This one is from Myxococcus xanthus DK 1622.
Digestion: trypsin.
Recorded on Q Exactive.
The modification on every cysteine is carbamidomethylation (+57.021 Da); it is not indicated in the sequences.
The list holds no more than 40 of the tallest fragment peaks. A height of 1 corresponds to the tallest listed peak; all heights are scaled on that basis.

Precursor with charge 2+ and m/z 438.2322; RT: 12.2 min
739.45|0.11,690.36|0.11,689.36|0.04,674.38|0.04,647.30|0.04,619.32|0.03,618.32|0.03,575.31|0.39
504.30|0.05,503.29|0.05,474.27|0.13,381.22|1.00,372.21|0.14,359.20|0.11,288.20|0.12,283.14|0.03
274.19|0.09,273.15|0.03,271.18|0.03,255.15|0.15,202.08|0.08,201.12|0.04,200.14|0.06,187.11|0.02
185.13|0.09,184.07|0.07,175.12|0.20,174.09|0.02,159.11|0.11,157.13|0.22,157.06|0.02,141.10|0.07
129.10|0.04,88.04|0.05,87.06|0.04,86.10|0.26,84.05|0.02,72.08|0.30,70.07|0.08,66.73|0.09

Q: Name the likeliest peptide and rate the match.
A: GGSVTGELR (99%)

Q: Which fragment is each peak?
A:
m/z 72.08: V immonium
m/z 84.05: E-H2O immonium
m/z 86.10: L/I immonium
m/z 87.06: a2
m/z 159.11: SV-CO internal
m/z 174.09: a3
m/z 175.12: y1
m/z 184.07: b3-H2O
m/z 187.11: SV internal
m/z 201.12: VT internal
m/z 202.08: b3
m/z 271.18: y2-NH3
m/z 283.14: b4-H2O
m/z 288.20: y2
m/z 372.21: y7-H2O 2+
m/z 474.27: y4
m/z 575.31: y5
m/z 674.38: y6